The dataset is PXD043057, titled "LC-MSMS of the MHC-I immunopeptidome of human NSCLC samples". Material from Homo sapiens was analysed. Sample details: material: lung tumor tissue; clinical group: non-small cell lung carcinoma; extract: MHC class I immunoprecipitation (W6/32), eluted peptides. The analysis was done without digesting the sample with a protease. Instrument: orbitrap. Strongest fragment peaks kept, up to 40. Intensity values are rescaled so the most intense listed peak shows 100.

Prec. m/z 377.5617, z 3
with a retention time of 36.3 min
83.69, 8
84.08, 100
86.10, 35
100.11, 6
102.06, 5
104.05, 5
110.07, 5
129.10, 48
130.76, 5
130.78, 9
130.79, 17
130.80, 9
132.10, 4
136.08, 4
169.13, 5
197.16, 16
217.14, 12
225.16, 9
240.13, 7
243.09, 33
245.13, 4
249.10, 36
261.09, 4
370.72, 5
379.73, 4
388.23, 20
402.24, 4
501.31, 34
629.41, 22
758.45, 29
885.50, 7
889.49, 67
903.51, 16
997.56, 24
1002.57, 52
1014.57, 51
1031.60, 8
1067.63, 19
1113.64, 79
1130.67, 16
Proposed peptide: KIMEKIRNV
Chance of being right: 0.99
Also possible: -
PTMs: none
Formula: C49H91N15O13S
Calculated mass: 1129.6641 Da
Precursor error: -0.8 ppm
Explained intensity: 48%
Bonds covered: 6 of 8
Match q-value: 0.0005
Precursor neutral mass: 1129.663 Da
Annotated peaks:
84.08: Imm-K-NH3
86.10: Imm-L/I
102.06: Imm-E
104.05: Imm-M
225.16: b2-NH3
370.72: y6-H2O 2+
379.73: y6 2+
388.23: y3
501.31: y4
629.41: y5
758.45: y6
889.49: y7
1002.57: y8
1130.67: prec